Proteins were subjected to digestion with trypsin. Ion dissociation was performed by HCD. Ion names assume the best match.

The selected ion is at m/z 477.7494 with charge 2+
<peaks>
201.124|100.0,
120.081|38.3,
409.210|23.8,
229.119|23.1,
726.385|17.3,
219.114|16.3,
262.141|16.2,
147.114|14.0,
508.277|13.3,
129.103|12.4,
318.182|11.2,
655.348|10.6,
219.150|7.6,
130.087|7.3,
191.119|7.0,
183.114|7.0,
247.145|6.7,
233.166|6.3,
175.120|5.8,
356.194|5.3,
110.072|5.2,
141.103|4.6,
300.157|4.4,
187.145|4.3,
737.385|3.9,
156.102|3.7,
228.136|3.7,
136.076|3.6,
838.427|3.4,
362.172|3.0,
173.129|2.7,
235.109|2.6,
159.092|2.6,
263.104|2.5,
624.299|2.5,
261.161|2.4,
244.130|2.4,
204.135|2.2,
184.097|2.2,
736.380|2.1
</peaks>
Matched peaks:
| m/z | ion |
|---|---|
| 147.114 | y1 |
| 262.141 | y2 |
| 409.210 | y3 |
| 508.277 | y4 |
| 655.348 | y5 |
| 726.385 | y6 |
| 229.119 | b2 |
| 300.157 | b3 |
| 129.103 | y1-H2O |
| 130.087 | y1-NH3 |
| 244.130 | y2-H2O |
| 201.124 | a2 |
| 191.119 | int(AF-CO) |
| 219.114 | int(AF) |
| 219.150 | int(FV-CO) |
| 235.109 | int(FD-CO) |
| 247.145 | int(FV) |
| 263.104 | int(FD) |
| 318.182 | int(AFV) |
| 362.172 | int(VFD) |
| 120.081 | Imm-F |
Likeliest peptide: DLAFVFDK
Reliability: very strong, 99%
PTMs: none
Elemental formula: C46H67N9O13
Mass error: -1.7 ppm
Matched intensity: 82%
Bonds covered: 6 of 7
Measured neutral mass: 953.484 Da
Stretches of unproven order: D1-L2